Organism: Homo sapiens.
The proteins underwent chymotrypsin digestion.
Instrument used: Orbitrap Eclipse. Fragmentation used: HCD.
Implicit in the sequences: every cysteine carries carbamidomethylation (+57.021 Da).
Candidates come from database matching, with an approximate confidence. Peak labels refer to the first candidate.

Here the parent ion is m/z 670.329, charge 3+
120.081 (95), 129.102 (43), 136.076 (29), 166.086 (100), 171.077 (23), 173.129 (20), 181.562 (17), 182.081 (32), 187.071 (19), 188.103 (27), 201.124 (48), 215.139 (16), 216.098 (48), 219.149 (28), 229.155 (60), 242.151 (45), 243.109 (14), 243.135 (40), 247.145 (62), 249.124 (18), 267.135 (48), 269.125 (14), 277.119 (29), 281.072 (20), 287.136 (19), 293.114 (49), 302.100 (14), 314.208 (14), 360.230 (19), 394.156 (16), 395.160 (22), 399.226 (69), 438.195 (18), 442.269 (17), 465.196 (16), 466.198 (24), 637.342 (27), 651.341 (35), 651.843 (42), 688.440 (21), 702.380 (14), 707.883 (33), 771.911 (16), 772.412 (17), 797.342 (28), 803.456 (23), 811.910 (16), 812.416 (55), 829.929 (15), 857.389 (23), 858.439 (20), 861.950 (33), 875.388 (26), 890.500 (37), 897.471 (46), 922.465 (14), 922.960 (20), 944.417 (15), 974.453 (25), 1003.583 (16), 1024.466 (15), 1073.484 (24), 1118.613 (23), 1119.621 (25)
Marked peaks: 166.086 -> y1 +F | 243.109 -> b3 +GGQ | 651.341 -> b12(2+) | 707.883 -> b13(2+) +L | 771.911 -> b14(2+) +Q | 922.465 -> b17(2+) +DGE | 277.119 -> y2-18 | 812.416 -> b8-18 | 302.100 -> internal DGE | 314.208 -> internal SLL | 442.269 -> internal SLLQ | 120.081 -> imm. F | 651.843 -> b12(2+) isotope | 772.412 -> b14(2+) isotope | 922.960 -> b17(2+) isotope
Match: GGQKCSVIRDSLLQDGEF
Confidence in the match: highly likely, 90%
Elemental formula: C84H137N25O30S | Calculated monoisotopic mass: 2007.9684 Da | Intensity explained: 27% | Bond coverage: 5 of 17 | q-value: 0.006 | Protein: Profilin-1 (PFN1, P07737) | Location: 67-84 | Species: Homo sapiens | Residues whose order the peaks leave open: G1-Q3, K4-L12, D15-E17